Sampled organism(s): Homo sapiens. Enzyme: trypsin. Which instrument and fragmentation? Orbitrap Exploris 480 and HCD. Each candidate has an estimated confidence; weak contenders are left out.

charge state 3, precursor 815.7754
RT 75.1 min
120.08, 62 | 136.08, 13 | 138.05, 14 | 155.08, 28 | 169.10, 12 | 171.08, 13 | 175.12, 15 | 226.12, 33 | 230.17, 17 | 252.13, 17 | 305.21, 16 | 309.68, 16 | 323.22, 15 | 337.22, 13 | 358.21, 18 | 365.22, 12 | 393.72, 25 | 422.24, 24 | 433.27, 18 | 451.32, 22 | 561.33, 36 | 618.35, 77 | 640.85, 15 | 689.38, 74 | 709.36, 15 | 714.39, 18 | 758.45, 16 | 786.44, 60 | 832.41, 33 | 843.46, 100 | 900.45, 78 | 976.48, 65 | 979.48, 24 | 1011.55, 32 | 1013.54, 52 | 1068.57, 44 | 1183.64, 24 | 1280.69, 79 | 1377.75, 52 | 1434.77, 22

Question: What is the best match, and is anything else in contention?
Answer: (tmtpro)-GAQGPAGPAGPPGLIGEQGISGPR
P(correct): 99%

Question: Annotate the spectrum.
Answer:
internal-GP: 155.08
internal-PA: 169.10
y1: 175.12
internal-GPA: 226.12
internal-GPP: 252.13
whole tag: 305.21
internal-PPGL: 365.22
b2: 433.27
b3: 561.33
b4: 618.35
y13++: 640.85
y14++: 689.38
y7: 714.39
a6: 758.45
b6: 786.44
b7: 843.46
y9: 900.45
b9: 1011.55
y10: 1013.54
b10: 1068.57
y12: 1183.64
y13: 1280.69
y14: 1377.75
y15: 1434.77

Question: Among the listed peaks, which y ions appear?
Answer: y1, y7, y9, y10, y12, y13, y14 and y15.

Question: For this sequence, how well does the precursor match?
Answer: With a calculated m/z of 815.7772, the error comes to -2.2 ppm.